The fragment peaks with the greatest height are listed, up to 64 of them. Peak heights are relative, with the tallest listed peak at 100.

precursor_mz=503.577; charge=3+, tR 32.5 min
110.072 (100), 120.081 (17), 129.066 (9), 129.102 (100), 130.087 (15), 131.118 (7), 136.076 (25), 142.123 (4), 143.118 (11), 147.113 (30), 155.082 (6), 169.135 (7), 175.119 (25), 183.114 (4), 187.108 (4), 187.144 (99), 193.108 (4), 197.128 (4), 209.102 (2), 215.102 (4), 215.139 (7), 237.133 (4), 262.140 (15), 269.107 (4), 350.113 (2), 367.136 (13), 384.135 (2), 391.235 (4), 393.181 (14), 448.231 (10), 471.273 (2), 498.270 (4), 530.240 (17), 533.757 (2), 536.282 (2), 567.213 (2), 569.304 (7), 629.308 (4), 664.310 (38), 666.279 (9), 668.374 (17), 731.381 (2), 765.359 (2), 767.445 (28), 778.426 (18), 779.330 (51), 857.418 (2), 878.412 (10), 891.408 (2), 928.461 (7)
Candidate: TLDNHAEVVHMDK
How sure: almost certain, 99%
Mods: none | Calculated mass: 1507.7089 Da | Intensity explained: 56% | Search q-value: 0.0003 | Stretches of unproven order: T1-L2, D3-H5, E7-V8
Peaks accounted for: 110.072: immonium H, 129.102: y1-H2O, 130.087: y1-NH3, 147.113: y1, 187.144: a2, 197.128: b2-H2O, 209.102: int HA, 215.139: b2, 237.133: int VH, 262.140: y2, 269.107: int HM, 367.136: int DNH, 384.135: int HMD, 393.181: y3, 530.240: y4, 629.308: y5, 857.418: y7, 928.461: y8

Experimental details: The sample derives from Arabidopsis thaliana. The sample: strain: Col-0; material: roots; treatment: naphthyl acetic acid; dose: 5 µM; time: 3 days after treatment (17 days growth); medium: 0.3x Murashige and Skoog, 1% sucrose, liquid; extract: anti-GFP co-immunoprecipitation of crosslinked microsomes. enzyme=trypsin. Data were collected on Q Exactive.